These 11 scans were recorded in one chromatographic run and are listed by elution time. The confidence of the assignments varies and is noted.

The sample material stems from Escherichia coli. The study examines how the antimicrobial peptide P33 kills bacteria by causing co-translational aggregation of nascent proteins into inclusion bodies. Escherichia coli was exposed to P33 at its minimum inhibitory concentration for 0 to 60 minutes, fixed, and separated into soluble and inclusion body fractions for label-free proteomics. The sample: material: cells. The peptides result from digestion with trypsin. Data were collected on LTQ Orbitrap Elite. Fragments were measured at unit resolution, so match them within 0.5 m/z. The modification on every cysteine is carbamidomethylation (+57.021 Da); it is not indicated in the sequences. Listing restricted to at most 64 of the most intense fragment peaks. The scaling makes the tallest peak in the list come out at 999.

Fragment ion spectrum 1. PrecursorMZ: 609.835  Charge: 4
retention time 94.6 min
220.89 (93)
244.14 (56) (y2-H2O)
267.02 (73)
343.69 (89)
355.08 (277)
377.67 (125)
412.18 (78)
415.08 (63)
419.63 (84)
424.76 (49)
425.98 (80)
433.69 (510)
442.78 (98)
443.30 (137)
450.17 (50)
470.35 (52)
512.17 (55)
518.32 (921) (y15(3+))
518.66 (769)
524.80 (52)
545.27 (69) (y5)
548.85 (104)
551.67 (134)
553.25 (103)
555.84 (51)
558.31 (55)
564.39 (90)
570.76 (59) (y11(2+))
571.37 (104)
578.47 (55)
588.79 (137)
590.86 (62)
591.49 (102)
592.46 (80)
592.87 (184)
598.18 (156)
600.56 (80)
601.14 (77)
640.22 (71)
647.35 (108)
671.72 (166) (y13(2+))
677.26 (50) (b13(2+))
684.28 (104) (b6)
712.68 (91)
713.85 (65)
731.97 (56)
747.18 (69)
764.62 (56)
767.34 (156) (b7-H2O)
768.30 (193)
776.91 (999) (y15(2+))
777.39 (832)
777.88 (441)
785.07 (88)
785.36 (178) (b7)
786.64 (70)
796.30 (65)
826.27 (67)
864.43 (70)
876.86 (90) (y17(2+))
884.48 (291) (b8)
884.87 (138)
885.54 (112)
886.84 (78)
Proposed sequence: TRLEIATVPLDSGARPTLGEPSR
How sure: fairly confident
Bond coverage: 7 of 22 | Taxon: Escherichia coli | Observed mass: 2435.311 Da

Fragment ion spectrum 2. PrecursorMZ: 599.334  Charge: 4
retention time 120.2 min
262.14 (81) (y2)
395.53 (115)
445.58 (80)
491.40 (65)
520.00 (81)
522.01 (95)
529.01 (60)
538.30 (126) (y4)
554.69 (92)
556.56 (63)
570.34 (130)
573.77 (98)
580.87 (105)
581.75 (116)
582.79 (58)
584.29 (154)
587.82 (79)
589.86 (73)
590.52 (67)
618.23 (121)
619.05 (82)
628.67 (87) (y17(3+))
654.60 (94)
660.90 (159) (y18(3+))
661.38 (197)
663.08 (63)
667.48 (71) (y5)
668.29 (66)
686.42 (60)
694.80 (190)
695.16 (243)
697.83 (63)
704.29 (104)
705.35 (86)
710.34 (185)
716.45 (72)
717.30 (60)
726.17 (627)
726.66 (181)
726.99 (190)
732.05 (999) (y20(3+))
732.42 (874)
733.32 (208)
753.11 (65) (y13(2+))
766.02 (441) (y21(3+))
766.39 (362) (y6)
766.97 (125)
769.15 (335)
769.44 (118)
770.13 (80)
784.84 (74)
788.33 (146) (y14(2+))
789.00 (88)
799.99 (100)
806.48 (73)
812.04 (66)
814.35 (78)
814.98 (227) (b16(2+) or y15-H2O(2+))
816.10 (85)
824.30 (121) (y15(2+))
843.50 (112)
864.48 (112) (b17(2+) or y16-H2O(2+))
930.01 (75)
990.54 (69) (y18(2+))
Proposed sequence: VTITPHVAAITRPAEAVEYISR
How sure: confident
Bond coverage: 11 of 21 | Taxon: Escherichia coli | Observed mass: 2393.307 Da

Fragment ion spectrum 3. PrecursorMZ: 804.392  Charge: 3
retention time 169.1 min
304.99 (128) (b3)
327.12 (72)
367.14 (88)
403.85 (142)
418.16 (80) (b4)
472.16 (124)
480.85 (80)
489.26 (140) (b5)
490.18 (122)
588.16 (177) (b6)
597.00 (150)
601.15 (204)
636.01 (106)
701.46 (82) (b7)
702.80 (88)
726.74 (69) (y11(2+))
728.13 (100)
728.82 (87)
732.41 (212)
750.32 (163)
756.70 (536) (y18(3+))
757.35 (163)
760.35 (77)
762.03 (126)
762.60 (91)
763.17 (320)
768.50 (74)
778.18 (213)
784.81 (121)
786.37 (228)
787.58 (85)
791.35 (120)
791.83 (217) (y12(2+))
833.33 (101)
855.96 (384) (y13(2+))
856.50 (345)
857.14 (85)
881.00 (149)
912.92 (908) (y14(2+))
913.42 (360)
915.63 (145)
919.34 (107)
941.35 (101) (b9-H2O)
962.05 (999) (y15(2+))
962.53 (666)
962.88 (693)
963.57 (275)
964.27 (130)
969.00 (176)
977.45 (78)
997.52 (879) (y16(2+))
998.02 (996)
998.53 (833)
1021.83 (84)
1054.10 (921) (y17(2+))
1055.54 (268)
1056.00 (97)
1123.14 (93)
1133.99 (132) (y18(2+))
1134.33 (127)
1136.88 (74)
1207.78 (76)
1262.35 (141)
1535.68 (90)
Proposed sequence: SGCLAVIEEVM(ox)LDEPQYWKK
How sure: fairly confident
Bond coverage: 8 of 19 | Taxon: Escherichia coli | Observed mass: 2410.154 Da

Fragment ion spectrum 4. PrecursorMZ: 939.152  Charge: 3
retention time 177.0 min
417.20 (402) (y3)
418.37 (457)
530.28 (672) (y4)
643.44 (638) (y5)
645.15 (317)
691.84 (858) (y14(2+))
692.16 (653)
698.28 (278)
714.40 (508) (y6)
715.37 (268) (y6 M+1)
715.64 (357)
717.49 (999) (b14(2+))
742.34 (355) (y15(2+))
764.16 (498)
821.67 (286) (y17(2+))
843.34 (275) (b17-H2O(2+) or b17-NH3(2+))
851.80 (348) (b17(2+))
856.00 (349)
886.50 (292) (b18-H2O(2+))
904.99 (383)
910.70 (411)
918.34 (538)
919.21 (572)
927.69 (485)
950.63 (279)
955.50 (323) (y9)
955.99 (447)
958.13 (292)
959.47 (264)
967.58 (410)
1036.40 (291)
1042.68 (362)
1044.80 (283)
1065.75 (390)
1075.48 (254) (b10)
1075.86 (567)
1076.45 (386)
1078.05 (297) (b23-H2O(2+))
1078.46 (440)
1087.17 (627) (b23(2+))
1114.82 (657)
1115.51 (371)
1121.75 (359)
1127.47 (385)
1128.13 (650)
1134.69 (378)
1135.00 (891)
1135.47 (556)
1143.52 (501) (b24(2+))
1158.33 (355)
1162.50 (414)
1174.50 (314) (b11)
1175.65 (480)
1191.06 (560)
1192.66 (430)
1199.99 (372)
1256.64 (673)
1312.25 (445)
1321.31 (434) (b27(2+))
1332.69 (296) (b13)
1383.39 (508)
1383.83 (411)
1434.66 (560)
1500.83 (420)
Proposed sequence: SGAKPGDWIYVTGTPGDSAAGLAILQNR
How sure: fairly confident
Bond coverage: 11 of 27 | Taxon: Escherichia coli | Observed mass: 2814.434 Da

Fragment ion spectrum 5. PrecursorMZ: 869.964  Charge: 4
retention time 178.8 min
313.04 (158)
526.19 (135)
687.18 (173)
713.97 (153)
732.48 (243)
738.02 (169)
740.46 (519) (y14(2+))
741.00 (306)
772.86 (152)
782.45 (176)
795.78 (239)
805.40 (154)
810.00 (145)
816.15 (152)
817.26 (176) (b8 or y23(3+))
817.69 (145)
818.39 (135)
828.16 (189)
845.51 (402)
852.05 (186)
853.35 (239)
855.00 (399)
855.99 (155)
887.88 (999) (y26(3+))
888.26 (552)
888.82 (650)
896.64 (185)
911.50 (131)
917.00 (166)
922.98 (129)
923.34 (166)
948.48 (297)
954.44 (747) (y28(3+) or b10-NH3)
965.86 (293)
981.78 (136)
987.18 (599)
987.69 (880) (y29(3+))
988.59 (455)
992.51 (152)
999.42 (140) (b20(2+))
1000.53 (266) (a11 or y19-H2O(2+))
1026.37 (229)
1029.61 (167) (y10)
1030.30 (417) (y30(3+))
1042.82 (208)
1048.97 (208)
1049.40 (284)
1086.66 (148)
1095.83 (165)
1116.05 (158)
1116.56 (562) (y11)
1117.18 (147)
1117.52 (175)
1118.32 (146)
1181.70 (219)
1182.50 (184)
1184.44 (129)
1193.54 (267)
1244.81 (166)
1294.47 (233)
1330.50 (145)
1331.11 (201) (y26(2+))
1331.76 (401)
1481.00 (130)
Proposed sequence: FGQGQVSLPGGCTIGARPVDLHISGLEQLGATIK
How sure: tentative
Observed mass: 3475.827 Da

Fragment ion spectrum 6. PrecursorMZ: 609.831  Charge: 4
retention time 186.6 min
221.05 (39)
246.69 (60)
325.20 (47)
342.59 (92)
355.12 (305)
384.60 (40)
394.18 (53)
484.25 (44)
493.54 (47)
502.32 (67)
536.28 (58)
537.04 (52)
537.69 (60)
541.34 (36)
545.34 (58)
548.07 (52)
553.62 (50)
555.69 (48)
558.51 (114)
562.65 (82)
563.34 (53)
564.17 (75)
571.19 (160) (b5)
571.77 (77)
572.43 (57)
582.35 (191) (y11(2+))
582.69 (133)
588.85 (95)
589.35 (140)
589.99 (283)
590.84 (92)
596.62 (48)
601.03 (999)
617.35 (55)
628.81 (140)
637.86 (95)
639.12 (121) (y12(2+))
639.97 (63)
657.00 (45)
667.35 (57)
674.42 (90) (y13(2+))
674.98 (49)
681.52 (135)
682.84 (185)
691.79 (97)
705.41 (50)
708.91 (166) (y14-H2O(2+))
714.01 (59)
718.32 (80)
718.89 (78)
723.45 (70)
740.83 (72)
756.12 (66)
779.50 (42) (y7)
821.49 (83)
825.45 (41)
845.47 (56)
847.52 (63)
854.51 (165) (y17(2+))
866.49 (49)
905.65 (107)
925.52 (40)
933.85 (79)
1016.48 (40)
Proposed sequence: RPM(ox)AVGTGSESAIAEALLAHLGLR
How sure: fairly confident
Bond coverage: 6 of 23 | Taxon: Escherichia coli | Observed mass: 2435.295 Da

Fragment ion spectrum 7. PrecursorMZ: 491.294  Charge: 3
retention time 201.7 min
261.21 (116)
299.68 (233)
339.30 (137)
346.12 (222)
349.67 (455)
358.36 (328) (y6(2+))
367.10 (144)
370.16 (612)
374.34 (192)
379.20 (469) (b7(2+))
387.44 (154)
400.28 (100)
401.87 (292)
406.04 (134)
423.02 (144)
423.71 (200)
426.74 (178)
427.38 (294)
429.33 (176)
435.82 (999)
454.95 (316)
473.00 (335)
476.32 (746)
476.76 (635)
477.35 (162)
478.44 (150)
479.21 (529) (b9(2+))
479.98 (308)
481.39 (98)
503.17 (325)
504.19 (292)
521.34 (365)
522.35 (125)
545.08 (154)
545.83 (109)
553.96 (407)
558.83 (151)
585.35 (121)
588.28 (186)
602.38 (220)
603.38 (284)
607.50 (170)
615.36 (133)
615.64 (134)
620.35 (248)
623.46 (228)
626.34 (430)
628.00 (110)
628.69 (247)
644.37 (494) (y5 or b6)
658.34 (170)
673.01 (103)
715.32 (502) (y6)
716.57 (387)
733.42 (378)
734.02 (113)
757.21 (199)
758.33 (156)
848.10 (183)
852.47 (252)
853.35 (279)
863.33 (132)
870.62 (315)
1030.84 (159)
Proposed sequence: MILGKTIAELNLR
How sure: fairly confident
Bond coverage: 2 of 12 | Taxon: Escherichia coli | Observed mass: 1470.860 Da

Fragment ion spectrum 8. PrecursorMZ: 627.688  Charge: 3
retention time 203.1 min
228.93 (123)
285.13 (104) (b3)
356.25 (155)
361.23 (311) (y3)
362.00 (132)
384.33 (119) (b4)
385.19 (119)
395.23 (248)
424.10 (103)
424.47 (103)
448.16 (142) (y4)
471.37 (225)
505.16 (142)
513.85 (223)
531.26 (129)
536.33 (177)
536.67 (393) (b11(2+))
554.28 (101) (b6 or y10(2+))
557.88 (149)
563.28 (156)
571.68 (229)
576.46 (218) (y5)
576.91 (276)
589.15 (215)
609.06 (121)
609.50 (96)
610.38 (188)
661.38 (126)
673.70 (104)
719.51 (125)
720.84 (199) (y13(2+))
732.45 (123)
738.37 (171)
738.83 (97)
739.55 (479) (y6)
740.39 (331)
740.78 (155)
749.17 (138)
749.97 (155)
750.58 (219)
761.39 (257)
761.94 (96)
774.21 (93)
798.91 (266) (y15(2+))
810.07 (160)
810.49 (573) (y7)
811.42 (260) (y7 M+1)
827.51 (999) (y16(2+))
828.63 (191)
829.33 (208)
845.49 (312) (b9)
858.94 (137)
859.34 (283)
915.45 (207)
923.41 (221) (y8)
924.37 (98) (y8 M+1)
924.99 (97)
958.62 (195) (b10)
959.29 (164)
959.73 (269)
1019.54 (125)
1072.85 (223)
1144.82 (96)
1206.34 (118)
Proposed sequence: NLGVGIGYALIAYQSTLK
How sure: confident
Bond coverage: 11 of 17 | Taxon: Escherichia coli | Observed mass: 1880.042 Da

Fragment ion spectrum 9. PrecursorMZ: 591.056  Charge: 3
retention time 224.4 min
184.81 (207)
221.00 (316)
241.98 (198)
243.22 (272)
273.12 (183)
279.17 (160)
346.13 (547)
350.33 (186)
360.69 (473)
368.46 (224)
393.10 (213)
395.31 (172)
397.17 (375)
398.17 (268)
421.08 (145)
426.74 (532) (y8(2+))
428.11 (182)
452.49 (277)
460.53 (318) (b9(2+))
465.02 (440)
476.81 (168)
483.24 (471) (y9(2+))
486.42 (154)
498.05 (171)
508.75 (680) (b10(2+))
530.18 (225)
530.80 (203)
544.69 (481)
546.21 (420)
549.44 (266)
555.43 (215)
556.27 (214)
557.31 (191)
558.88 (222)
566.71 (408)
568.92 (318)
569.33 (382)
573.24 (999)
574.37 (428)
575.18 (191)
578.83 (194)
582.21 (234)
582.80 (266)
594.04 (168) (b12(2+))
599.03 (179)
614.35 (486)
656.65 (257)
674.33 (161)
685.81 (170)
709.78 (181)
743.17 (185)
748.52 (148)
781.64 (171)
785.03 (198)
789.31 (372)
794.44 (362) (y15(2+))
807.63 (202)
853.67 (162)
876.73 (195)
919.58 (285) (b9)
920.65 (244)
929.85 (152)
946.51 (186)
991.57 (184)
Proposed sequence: ALQLPIAVLPVAALLLR
How sure: fairly confident
Bond coverage: 5 of 16 | Taxon: Escherichia coli | Observed mass: 1770.146 Da

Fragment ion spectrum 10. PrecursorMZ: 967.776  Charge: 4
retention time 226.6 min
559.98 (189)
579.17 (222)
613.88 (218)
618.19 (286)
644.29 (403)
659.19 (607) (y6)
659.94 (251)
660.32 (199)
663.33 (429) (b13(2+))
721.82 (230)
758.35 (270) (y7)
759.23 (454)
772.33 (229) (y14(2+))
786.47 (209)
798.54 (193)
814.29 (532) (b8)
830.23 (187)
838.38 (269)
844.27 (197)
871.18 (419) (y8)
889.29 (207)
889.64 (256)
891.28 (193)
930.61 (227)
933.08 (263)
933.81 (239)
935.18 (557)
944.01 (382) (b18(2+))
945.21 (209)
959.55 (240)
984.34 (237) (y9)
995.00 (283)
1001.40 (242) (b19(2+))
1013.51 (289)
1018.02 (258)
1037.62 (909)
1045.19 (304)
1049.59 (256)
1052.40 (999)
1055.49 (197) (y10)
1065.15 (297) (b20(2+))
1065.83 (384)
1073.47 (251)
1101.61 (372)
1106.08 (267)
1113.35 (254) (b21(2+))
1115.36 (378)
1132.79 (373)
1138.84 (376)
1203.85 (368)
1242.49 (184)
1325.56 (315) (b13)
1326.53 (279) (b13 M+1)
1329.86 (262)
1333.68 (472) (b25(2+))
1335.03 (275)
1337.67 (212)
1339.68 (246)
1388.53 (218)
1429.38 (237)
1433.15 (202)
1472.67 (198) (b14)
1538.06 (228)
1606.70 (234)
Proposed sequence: AVGVFVQLETPIAFDAIDNQPVDLLFALLVPADQTK
How sure: fairly confident
Bond coverage: 14 of 35 | Taxon: Escherichia coli | Observed mass: 3867.075 Da

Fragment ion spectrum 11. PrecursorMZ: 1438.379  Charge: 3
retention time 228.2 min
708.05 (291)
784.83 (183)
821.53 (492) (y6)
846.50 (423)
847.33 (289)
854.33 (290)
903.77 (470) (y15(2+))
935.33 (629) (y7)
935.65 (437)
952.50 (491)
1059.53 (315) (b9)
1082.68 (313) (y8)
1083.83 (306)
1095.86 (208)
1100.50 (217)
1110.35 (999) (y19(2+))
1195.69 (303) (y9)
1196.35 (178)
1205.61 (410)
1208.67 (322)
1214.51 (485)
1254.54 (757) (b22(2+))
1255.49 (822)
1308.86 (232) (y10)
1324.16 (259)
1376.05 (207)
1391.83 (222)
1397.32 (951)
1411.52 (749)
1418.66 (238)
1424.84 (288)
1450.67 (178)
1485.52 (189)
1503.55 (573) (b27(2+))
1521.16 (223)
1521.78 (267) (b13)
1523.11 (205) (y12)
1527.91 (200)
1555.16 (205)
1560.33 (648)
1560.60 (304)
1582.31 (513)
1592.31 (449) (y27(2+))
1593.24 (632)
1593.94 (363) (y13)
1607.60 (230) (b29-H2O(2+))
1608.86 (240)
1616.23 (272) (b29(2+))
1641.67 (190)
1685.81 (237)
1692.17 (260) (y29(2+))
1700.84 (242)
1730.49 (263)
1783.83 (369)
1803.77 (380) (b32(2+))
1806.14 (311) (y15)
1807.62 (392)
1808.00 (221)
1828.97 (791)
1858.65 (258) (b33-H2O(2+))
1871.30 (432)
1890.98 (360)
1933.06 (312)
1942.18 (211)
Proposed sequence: LTEDETLEQAYDIFLELAADNLDPADVLLFNLQFEER
How sure: fairly confident
Bond coverage: 14 of 36 | Taxon: Escherichia coli | Observed mass: 4312.115 Da